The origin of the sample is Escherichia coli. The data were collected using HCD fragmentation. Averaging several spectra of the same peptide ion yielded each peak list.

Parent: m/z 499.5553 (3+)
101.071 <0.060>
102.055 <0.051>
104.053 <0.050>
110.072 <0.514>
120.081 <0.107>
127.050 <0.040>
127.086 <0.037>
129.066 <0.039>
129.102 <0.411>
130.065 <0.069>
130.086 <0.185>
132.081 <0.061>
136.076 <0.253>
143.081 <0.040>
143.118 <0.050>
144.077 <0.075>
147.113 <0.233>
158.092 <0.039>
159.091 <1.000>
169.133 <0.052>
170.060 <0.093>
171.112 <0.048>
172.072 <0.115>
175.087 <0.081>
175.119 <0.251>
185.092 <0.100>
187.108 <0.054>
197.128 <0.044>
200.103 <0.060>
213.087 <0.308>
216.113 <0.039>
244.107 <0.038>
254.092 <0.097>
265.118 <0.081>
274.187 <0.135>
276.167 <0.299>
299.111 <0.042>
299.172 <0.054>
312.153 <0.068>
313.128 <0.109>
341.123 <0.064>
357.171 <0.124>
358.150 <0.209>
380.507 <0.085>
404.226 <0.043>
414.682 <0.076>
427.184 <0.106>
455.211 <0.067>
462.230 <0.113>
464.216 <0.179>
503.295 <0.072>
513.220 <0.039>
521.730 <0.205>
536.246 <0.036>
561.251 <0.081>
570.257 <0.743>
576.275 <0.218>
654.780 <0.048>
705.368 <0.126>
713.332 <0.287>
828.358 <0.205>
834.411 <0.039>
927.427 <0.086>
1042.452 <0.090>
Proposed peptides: {"NGWPDVDHNGETR": 0.99}
Formula: C62H89N21O23
Calculated monoisotopic mass: 1495.6440 Da
Interpreted peaks:
175.119 y1
276.167 y2
462.230 y4
576.275 y5
713.332 y6
357.171 y6++
828.358 y7
414.682 y7++
927.427 y8
464.216 y8++
1042.452 y9
521.730 y9++
570.257 y10++
380.507 y10+++
172.072 b2
358.150 b3
158.092 y1-NH3
513.220 y9-NH3++
561.251 y10-H2O++
654.780 y11-NH3++
341.123 b3-NH3
144.077 a2
185.092 internal-PD-CO
213.087 internal-PD
216.113 internal-GW-CO
244.107 internal-GW
312.153 internal-PDV
427.184 internal-PDVD
102.055 imm E
110.072 imm H
159.091 imm W